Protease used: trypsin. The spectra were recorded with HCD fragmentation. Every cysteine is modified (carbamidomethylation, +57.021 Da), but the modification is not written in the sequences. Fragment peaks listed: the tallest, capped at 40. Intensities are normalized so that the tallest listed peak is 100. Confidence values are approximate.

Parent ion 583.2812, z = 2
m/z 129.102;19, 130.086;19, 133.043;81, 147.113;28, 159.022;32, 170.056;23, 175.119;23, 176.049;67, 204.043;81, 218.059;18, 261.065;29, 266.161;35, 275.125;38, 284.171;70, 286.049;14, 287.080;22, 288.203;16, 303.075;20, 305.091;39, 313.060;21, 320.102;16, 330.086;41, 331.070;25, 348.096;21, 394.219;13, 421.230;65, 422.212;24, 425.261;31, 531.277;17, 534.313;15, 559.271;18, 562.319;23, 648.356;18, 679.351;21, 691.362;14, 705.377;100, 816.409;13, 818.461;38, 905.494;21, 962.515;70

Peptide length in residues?
10 residues in total.

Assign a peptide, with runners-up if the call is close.
(carb)-CGSLGNIHHK, firm

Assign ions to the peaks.
y1-H2O at 129.102; y1-NH3 at 130.086; immonium C(cam) at 133.043; y1 at 147.113; a1 at 176.049; b1 at 204.043; b2 at 261.065; y2-H2O at 266.161; internal HH at 275.125; y2 at 284.171; a3 at 320.102; b3-H2O at 330.086; b3 at 348.096; y3 at 421.230; internal GNIH at 422.212; y4 at 534.313; y5 at 648.356; y6 at 705.377; y7 at 818.461; y8 at 905.494; y9 at 962.515

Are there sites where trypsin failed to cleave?
No missed cleavages.